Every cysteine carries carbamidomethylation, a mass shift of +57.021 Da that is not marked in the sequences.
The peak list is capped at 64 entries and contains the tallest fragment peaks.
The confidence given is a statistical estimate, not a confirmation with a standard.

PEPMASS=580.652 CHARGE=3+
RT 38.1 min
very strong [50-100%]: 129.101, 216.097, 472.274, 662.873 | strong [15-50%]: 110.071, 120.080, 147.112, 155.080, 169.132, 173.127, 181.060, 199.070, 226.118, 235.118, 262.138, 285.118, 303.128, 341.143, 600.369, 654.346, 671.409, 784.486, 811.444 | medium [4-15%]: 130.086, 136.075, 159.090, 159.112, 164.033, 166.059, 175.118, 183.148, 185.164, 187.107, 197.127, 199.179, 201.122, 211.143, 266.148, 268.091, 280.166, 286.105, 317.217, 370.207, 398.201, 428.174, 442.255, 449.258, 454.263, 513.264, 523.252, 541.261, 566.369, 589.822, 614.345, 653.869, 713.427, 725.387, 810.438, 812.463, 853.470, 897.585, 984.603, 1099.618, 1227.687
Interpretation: SQSLPGADSLLAKPIDK (99%)
PTMs: none; Chemical formula: C76H130N20O26; Calculated mass: 1738.9465 Da; Bond coverage: 11 of 16; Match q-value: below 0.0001; Protein match: Transformation/transcription domain-associated protein (TRRAP, Q9Y4A5); Protein positions: 2075-2091; Observed mass: 1738.934 Da
Explained peaks: 662.873 [y13++] | 216.097 [b2] | 472.274 [y4] | 129.101 [y1-H2O] | 285.118 [b3-H2O] | 341.143 [internal PGAD] | 303.128 [b3] | 226.118 [internal PGA] | 173.127 [internal SL-CO] | 784.486 [y7] | 147.112 [y1] | 671.409 [y6] | 262.138 [y2] | 155.080 [internal PG] | 600.369 [y5] | 199.070 [b2-NH3] | 1227.687 [y12] | 653.869 [y13-H2O++] | 984.603 [y9] | 201.122 [internal SL] | 183.148 [internal LP-CO] | 211.143 [internal LP] | 398.201 [b4-H2O] | 541.261 [internal PGADSL] | 428.174 [internal PGADS] | 130.086 [y1-NH3] | 454.263 [y4-H2O] | 286.105 [b3-NH3] | 614.345 [y12++] | 513.264 [b5]

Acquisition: This sample is of Homo sapiens origin. Sample conditions: strain: A549; material: cell lysate immunoprecipitate; extract: anti-FLAG immunoprecipitation. Digestion: trypsin. MS2 spectra: HCD, acquired on Orbitrap Exploris 480.